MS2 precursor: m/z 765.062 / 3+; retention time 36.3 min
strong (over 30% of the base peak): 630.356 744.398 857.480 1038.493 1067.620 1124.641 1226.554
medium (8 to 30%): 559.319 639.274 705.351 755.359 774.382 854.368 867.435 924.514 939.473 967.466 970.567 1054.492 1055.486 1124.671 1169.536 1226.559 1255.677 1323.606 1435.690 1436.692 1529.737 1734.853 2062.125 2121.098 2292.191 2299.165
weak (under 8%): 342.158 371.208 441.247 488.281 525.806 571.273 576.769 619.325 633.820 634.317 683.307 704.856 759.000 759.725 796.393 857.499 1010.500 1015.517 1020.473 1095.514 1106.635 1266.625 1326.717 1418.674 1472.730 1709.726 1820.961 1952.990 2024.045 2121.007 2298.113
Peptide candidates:
#1 GNPAERNDIAMGPLINAAALER (confidence 0.99)
Monoisotopic mass: 2292.1645 Da | Share of listed intensity explained: 59% | Cleavages seen: 11 of 21 | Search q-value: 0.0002
Matched peaks: {"488.28": "y(4)", "559.32": "y(5)", "630.36": "y(6)", "683.31": "internal PAERND", "744.40": "y(7)", "854.37": "b(8)", "857.48": "y(8)", "967.47": "b(9)", "970.57": "y(9)", "1010.50": "a(10)", "1038.49": "b(10)", "1067.62": "y(10)", "1106.64": "y(11)-H2O", "1124.64": "y(11)", "1169.54": "b(11)", "1226.56": "b(12)", "1255.68": "y(12)", "1323.61": "b(13)", "1326.72": "y(13)", "1418.67": "b(14)-H2O", "1436.69": "b(14)", "1734.85": "b(17)"}

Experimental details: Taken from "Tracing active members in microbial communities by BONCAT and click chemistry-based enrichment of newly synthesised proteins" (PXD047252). The study covers Saccharomyces cerevisiae and Escherichia coli str. K-12 substr. W3110. Sample conditions: extract: newly synthesised protein eluate (amino acid-blocked streptavidin beads). Enzyme used for proteolysis: trypsin. The data come from Bruker Daltonics timsTOF series.